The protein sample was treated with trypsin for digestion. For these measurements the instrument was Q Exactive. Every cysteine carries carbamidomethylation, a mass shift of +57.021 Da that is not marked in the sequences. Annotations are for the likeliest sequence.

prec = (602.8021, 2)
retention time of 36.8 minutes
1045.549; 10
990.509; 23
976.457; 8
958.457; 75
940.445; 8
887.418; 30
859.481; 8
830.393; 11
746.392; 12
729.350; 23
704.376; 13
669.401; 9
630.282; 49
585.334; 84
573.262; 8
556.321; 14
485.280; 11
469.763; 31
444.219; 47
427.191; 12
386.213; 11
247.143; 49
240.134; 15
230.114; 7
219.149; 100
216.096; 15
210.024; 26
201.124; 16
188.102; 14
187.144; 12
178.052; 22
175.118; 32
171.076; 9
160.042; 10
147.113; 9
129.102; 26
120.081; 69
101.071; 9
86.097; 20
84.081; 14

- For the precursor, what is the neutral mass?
  Result 1203.590 Da; calc: (m/z − 1.00728) × 2.

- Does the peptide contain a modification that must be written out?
  No modifications to list.

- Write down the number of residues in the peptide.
  Number of residues: 12.

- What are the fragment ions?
  175.118: y1, 444.219: y4, 573.262: y5, 630.282: y6, 729.350: y7, 830.393: y8, 887.418: y9, 958.457: y10, 247.143: b2, 427.191: y4-NH3, 940.445: y10-H2O, 219.149: a2, 201.124: int TV, 230.114: int AGT, 120.081: F immonium

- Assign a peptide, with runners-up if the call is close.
  FVAGTVGEPGDR
Probability: 99%

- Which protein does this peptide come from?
  DUF3090 domain-containing protein (RAM_23740, A0A9R0UA11), residues 14 to 25.

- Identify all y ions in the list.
  y1, y4, y5, y6, y7, y8, y9 and y10.

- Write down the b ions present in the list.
  b2.

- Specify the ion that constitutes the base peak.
  m/z 219.149 is identified as a2, representing the first 2 residues (FV), charge 1+, minus CO.